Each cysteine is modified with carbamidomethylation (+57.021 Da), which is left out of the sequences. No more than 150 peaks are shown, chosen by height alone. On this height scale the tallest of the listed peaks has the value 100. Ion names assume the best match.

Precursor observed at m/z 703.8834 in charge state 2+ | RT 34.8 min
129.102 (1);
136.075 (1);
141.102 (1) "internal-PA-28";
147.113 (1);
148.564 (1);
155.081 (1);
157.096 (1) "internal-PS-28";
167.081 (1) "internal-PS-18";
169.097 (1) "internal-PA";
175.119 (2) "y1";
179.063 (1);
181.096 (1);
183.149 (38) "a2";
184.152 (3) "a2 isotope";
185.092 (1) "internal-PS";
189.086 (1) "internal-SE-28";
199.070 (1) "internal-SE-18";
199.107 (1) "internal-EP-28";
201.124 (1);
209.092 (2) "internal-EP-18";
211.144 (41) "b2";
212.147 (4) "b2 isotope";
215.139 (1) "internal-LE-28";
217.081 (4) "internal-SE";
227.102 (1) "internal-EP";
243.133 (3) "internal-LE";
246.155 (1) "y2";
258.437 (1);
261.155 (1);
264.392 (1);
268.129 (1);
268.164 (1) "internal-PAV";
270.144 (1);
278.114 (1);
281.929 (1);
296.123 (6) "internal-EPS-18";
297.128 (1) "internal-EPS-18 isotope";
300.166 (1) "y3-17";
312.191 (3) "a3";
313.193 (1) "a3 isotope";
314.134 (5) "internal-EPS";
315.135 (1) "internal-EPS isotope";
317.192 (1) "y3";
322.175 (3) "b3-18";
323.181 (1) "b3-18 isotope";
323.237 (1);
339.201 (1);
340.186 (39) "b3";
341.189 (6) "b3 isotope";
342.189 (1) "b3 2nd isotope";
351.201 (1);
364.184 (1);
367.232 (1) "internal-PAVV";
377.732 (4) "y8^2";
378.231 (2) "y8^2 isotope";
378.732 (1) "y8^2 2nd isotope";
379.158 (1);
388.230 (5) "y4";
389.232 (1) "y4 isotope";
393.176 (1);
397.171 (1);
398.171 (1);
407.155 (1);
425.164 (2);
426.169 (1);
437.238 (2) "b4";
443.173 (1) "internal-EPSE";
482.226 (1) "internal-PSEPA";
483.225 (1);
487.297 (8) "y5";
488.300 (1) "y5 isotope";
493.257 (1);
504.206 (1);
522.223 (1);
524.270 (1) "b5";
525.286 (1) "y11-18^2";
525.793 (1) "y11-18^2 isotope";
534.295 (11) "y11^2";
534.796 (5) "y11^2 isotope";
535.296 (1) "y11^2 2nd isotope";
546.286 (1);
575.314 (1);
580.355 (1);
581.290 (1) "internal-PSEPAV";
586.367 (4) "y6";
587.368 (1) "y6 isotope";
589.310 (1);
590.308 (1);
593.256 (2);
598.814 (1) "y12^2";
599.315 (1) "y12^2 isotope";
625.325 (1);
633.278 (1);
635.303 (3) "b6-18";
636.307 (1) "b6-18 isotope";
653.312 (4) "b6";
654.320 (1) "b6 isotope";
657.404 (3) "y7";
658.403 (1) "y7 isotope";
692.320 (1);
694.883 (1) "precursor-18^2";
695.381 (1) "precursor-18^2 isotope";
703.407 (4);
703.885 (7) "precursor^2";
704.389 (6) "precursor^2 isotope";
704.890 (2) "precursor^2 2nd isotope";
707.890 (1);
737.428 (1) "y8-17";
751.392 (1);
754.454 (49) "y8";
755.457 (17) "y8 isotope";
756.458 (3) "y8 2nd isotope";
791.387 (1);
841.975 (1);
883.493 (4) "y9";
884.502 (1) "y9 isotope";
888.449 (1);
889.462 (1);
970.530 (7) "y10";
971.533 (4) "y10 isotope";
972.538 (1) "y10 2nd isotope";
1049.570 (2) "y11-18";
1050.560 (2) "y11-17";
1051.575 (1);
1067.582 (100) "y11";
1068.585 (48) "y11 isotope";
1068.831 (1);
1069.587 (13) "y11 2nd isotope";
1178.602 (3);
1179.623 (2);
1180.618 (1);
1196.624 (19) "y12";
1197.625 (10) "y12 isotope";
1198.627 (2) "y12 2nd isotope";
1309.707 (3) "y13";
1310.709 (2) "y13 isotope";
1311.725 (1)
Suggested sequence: PLEPSEPAVVAAAR 0.99
Modified residues: none
Precursor error: -3.0 ppm
Backbone bonds with an ion: 13 of 13
Protein: DNA-3-methyladenine glycosylase (MPG, P29372)
Protein's organism: Homo sapiens
Residues the ladder does not order: none

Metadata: Biological source: Homo sapiens. The spectra were recorded with HCD fragmentation.